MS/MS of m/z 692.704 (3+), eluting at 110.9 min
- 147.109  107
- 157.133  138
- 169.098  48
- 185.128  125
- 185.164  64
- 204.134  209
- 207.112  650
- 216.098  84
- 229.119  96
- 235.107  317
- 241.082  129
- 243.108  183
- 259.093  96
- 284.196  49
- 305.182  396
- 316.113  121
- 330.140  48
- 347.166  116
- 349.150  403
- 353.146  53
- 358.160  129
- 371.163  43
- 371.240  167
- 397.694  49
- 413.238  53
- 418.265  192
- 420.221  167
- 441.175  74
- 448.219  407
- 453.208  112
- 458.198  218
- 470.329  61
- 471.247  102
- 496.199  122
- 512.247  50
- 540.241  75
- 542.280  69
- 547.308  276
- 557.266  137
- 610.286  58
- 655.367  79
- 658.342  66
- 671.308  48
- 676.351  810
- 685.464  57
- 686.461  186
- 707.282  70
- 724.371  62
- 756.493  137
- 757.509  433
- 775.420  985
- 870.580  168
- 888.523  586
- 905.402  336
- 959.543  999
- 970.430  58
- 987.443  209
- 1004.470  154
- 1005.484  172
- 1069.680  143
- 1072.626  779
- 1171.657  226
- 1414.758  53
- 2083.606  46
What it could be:
1) SFNVSQNQVLAIVEELTGK	99%
PTMs: none
Formula: C91H150N24O31
Bond coverage: 12 of 18
Precursor neutral mass: 2075.090 Da
Assigned peaks:
internal-LA-CO	157.133
internal-LA	185.128
y(2)	204.134
a(2)	207.112
internal-SQ	216.098
internal-VE	229.119
b(2)	235.107
internal-EE-H2O	241.082
internal-QN	243.108
internal-EE	259.093
internal-VLA	284.196
y(3)	305.182
internal-SQN	330.140
b(3)	349.150
internal-VEE	358.160
internal-AIVE	413.238
y(4)	418.265
a(4)	420.221
b(4)	448.219
internal-SQNQ	458.198
internal-IVEE	471.247
y(5)	547.308
y(6)-H2O	658.342
y(6)	676.351
y(7)	775.420
b(8)	905.402
y(9)	959.543
b(9)-NH3	987.443
b(9)	1004.470
y(10)	1072.626

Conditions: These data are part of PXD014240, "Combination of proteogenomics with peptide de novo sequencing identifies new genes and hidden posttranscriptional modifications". Organism(s): Sordaria macrospora. Conditions of this sample: strain: R19027 (wild type); genotype: wild type; genome: PRJNA391581; material: mycelium; time: 7 days; medium: BMM liquid medium; method: trypsin digestion, pH 8. For digestion, trypsin was used.